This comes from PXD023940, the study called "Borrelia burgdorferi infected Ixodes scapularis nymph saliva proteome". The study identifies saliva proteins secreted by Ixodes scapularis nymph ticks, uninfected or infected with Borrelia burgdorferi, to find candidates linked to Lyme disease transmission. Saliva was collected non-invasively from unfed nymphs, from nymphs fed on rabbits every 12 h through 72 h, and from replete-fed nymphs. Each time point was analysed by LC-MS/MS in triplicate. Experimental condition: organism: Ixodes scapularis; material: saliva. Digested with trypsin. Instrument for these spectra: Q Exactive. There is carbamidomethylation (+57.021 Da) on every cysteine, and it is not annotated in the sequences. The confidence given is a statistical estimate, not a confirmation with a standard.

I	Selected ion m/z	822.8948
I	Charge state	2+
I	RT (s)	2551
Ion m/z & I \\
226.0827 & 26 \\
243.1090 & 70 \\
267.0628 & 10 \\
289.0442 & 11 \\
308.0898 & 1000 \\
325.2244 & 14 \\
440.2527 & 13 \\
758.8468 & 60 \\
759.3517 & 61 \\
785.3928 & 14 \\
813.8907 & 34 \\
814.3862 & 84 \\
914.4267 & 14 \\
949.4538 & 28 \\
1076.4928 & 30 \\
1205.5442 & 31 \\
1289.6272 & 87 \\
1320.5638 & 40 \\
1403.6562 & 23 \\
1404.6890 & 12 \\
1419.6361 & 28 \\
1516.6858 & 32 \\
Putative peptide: KPVDEYEQCHLAR
Conf.: probable
Alternative assignments: n/a
Mods: only the fixed ones; Monoisotopic mass: 1643.7726 Da; Mass error: +1.5 ppm; Explained intensity: 25%; Backbone bonds with an ion: 5 of 12; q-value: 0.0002; Neutral mass: 1643.775 Da; Order not fixed by the main ion series: Y6-R13
Explained peaks: 814.3862 (precursor-17^2), 759.3517 (y12^2 13C), 758.8468 (y12^2), 1320.5638 (y10), 813.8907 (precursor-18^2), 1516.6858 (y12), 1205.5442 (y9), 1076.4928 (y8), 1419.6361 (y11), 325.2244 (b3), 440.2527 (b4)